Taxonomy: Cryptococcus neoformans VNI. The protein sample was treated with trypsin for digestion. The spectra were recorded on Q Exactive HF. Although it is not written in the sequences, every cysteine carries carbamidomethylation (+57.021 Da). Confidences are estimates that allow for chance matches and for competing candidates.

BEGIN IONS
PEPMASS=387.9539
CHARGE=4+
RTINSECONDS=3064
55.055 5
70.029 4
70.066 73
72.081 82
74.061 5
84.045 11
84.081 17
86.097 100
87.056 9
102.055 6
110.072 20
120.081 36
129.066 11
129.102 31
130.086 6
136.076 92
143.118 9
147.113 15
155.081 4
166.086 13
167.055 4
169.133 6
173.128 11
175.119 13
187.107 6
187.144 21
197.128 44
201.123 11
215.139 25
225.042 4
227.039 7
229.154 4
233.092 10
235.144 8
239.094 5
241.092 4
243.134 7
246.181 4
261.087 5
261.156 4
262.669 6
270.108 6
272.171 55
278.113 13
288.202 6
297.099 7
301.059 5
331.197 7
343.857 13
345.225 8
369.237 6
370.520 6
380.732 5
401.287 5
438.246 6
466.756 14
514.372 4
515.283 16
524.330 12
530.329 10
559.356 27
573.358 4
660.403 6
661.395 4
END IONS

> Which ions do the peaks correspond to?
175.119 -> y1 +R, 524.330 -> y4 +HLV, 262.669 -> y4++, 661.395 -> y5 +H, 331.197 -> y5++, 380.732 -> y6++ +V, 438.246 -> y7++ +D, 466.756 -> y8++ +G, 515.283 -> y9++ +P, 343.857 -> y9+++, 243.134 -> b2 +EI, 102.055 -> a1, 215.139 -> a2, 155.081 -> internal-PG, 270.108 -> internal-PGD, 278.113 -> internal-YN, 70.066 -> Imm-P, 72.081 -> Imm-V, 84.045 -> Imm-E-H2O, 86.097 -> Imm-L/I, 87.056 -> Imm-N, 110.072 -> Imm-H, 136.076 -> Imm-Y

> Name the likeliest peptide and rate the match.
EIYNPGDVHHLVR - very strong, 99%

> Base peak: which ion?
Ion Imm-L/I is the peak at m/z 86.097: the immonium ion of leucine or isoleucine.

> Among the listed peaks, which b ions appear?
b2.

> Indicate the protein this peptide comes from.
C-8 sterol isomerase (CNAG_00854, J9VMS8), residues 178 to 190.

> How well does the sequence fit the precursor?
We calculate m/z 387.9534, so the error is +1.3 ppm.